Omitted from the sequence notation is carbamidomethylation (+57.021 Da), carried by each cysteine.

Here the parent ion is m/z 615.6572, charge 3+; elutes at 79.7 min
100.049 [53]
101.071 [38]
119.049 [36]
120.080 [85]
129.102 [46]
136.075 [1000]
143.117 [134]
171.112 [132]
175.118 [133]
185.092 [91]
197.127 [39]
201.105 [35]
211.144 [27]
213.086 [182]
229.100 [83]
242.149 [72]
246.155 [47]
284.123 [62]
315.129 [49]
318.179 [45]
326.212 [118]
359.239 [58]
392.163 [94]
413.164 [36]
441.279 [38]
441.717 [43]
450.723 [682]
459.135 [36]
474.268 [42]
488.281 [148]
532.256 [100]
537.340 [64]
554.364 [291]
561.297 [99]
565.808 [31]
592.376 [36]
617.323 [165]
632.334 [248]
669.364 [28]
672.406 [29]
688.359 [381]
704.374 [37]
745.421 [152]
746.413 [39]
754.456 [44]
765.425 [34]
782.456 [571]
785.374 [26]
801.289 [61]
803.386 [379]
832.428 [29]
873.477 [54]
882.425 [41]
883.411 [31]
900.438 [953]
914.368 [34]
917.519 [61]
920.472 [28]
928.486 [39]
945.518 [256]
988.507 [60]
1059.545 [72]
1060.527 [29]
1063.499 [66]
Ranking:
* KALQLPMYPDAEELAR [0.99]
Mods: none
Formula: C82H133N21O25S
Precursor mass error: -0.2 ppm
Explained intensity: 78%
Bonds covered: 12 of 15
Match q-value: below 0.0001
From protein: Phospho-2-dehydro-3-deoxyheptonate aldolase (AXG93_4346s1040, A0A176WRX1)
Protein positions: 91-106
Organism: Marchantia polymorpha
Measured neutral mass: 1843.950 Da
Order not fixed by the main ion series: K1-Q4
Interpreted peaks: 136.075 -> immonium Y, 900.438 -> y8, 450.723 -> y8(2+), 782.456 -> b7, 688.359 -> y6, 803.386 -> y7, 554.364 -> b5, 945.518 -> b8, 213.086 -> int. PD, 617.323 -> y5, 488.281 -> y4, 175.118 -> y1, 326.212 -> b6(2+), 532.256 -> y9(2+), 392.163 -> int. PMY, 185.092 -> int. PD-CO, 229.100 -> int. PM, 1063.499 -> y9, 537.340 -> b5-NH3, 284.123 -> int. PDA, 917.519 -> a8, 359.239 -> y3, 246.155 -> y2, 754.456 -> a7, 441.717 -> y8-H2O(2+), 882.425 -> y8-H2O, 928.486 -> b8-NH3, 441.279 -> b4, 101.071 -> immonium Q, 413.164 -> int. PDAE, 201.105 -> int. PM-CO, 765.425 -> b7-NH3, 883.411 -> y8-NH3, 211.144 -> int. LP, 785.374 -> y7-H2O
Probable co-eluting peptide: GIADQIASAVER, charge 2, m/z 615.33; its peaks: 171.112 -> b2, 242.149 -> b3, 474.268 -> y4, 561.297 -> y5, 632.334 -> y6, 745.421 -> y7, 873.477 -> y8, 988.507 -> y9, 1059.545 -> y10

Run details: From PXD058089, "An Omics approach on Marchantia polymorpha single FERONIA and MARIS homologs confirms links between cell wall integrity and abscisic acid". The material is from Marchantia polymorpha. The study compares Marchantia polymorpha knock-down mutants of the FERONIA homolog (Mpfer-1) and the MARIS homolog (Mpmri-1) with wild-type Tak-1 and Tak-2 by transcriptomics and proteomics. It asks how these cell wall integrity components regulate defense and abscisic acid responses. The sample: run type: fraction series; material: thallus with rhizoids; pooled conditions: Tak-1, Tak-2, Mpfer-1, Mpmri-1; extract: strong cation exchange fractionation; fraction: SCX fraction 8. Proteolysis: trypsin. Acquisition details: instrument Q Exactive Plus, fragmentation HCD.